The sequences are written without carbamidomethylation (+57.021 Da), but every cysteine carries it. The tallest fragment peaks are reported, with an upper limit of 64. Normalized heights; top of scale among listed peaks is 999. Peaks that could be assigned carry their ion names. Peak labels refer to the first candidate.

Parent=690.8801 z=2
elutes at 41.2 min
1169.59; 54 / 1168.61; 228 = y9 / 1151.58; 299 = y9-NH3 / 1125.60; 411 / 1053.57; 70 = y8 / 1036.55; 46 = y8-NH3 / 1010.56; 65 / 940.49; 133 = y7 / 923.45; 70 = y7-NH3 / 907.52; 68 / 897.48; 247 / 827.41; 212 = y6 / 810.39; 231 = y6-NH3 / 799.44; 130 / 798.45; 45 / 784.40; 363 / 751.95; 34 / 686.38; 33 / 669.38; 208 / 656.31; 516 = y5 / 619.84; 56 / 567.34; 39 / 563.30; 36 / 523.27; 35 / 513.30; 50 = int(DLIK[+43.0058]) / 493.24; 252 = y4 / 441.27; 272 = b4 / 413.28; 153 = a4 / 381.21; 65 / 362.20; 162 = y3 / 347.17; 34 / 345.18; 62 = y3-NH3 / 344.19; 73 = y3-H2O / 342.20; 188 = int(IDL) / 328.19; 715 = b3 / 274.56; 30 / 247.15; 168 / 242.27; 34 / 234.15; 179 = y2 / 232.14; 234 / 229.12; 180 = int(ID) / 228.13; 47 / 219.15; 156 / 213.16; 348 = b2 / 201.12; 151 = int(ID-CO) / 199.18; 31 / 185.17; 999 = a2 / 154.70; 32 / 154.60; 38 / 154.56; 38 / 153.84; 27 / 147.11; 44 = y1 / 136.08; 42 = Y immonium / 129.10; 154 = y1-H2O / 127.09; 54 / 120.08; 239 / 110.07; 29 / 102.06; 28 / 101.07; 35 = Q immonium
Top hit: VIDLIK[+43.0058]YMQSK [0.90]
Modified residues: carbamylation on K6 | Matched intensity: 65% | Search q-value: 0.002

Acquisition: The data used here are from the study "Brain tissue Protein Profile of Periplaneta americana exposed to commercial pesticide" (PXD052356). Source species: Periplaneta americana. Experimental condition: material: brain tissue; treatment: commercial pesticide (Laxman Rekha). The protease here was trypsin. Spectra from Q Exactive, fragmentation method HCD.